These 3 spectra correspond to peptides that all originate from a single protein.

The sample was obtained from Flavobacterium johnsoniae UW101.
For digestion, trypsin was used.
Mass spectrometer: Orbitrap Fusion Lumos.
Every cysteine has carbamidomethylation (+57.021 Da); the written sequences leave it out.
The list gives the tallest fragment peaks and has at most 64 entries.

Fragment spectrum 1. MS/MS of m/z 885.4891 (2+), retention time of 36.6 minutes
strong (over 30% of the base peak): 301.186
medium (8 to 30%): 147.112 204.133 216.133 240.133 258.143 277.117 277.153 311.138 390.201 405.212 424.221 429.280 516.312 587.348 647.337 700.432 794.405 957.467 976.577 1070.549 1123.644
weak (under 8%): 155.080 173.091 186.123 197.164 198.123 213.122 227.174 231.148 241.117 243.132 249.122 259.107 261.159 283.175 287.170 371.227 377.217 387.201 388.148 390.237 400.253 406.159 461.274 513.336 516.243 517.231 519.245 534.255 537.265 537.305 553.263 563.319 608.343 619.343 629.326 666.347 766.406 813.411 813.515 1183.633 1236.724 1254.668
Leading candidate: KEFELFYLLASKPGK (secure)
What each peak is: 147.112 (y1), 155.080 (int PG), 186.123 (y2-H2O), 198.123 (int SK-H2O), 204.133 (y2), 216.133 (int SK), 227.174 (int LL), 240.133 (b2-H2O), 241.117 (b2-NH3), 243.132 (int EL), 249.122 (int EF-CO), 258.143 (b2), 259.107 (int EF-H2O), 261.159 (int LF), 277.117 (int EF), 277.153 (int YL), 283.175 (y3-H2O), 287.170 (int ASK), 301.186 (y3), 311.138 (int FY), 377.217 (a3), 387.201 (b3-H2O), 388.148 (int EFE-H2O), 390.201 (int FEL), 390.237 (int YLL), 400.253 (int LASK), 405.212 (b3), 406.159 (int EFE), 424.221 (int LFY), 429.280 (y4), 461.274 (int YLLA), 516.243 (b4-H2O), 516.312 (y5), 517.231 (b4-NH3), 519.245 (int EFEL), 534.255 (b4), 537.265 (int FELF), 537.305 (int LFYL), 553.263 (int ELFY), 587.348 (y6), 619.343 (a5), 629.326 (b5-H2O), 647.337 (b5), 700.432 (y7), 766.406 (a6), 794.405 (b6), 813.515 (y8), 957.467 (b7), 976.577 (y9), 1070.549 (b8), 1123.644 (y10), 1183.633 (b9), 1236.724 (y11), 1254.668 (b10)

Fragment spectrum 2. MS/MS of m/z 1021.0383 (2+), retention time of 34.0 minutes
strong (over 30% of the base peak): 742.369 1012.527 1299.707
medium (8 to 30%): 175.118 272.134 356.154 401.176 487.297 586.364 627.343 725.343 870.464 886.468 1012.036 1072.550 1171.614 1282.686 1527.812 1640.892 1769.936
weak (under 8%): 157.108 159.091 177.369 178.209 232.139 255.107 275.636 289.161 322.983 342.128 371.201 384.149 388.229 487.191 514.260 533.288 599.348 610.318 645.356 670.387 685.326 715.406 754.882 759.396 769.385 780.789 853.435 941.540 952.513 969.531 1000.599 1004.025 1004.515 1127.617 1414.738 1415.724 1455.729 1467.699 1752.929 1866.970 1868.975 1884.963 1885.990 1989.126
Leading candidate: RDEILDKVWGNEVVVGGR (secure)
What each peak is: 157.108 (y1-H2O), 159.091 (imm(W)), 175.118 (y1), 232.139 (y2), 255.107 (b2-NH3), 272.134 (b2), 289.161 (y3), 371.201 (y4-NH3), 384.149 (b3-NH3), 388.229 (y4), 401.176 (b3), 487.191 (int WGNE), 487.297 (y5), 514.260 (b4), 586.364 (y6), 599.348 (a5), 610.318 (b5-NH3), 627.343 (b5), 715.406 (y7), 725.343 (b6-NH3), 742.369 (b6), 769.385 (b13-NH3++), 853.435 (b7-NH3), 870.464 (b7), 886.468 (y9), 941.540 (a8), 952.513 (b8-NH3), 969.531 (b8), 1012.036 (precursor-H2O++), 1012.527 (precursor-NH3++), 1072.550 (y10), 1171.614 (y11), 1282.686 (y12-NH3), 1299.707 (y12), 1414.738 (y13), 1527.812 (y14), 1640.892 (y15), 1752.929 (b15), 1769.936 (y16), 1866.970 (b17), 1884.963 (y17)

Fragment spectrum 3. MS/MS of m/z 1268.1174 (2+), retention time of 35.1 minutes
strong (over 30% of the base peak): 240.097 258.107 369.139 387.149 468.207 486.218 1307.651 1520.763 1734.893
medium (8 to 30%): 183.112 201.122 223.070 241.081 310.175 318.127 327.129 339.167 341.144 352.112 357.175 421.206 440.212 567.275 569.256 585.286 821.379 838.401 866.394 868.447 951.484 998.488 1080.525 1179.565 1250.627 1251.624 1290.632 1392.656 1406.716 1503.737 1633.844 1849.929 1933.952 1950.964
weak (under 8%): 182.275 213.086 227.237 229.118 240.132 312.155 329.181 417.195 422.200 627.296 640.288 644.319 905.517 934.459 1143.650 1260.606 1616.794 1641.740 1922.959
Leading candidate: EQEVVTDTINVGGIEINREEYK (probable)
What each peak is: 183.112 (int VT-H2O), 201.122 (int VT), 229.118 (int EV), 240.097 (b2-H2O), 241.081 (b2-NH3), 258.107 (b2), 310.175 (y2), 318.127 (int TDT), 329.181 (int TIN), 339.167 (int QEV-H2O), 357.175 (int QEV), 369.139 (b3-H2O), 387.149 (b3), 417.195 (int VTDT), 421.206 (y3-H2O), 468.207 (b4-H2O), 486.218 (b4), 567.275 (b5-H2O), 585.286 (b5), 821.379 (y6-NH3), 838.401 (y6), 934.459 (y7-NH3), 951.484 (y7), 1080.525 (y8), 1250.627 (y10), 1290.632 (y11-NH3), 1307.651 (y11), 1406.716 (y12), 1503.737 (y13-NH3), 1520.763 (y13), 1633.844 (y14), 1734.893 (y15), 1849.929 (y16), 1933.952 (y17-NH3), 1950.964 (y17)

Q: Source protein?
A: Phosphate regulon transcriptional regulatory protein PhoB (Fjoh_0544, A5FMJ1).

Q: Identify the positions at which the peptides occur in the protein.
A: EQEVVTDTINVGGIEINREEYK (128-149), KEFELFYLLASKPGK (162-176), RDEILDKVWGNEVVVGGR (180-197).

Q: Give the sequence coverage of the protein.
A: Covered residues: 55/227 (24%).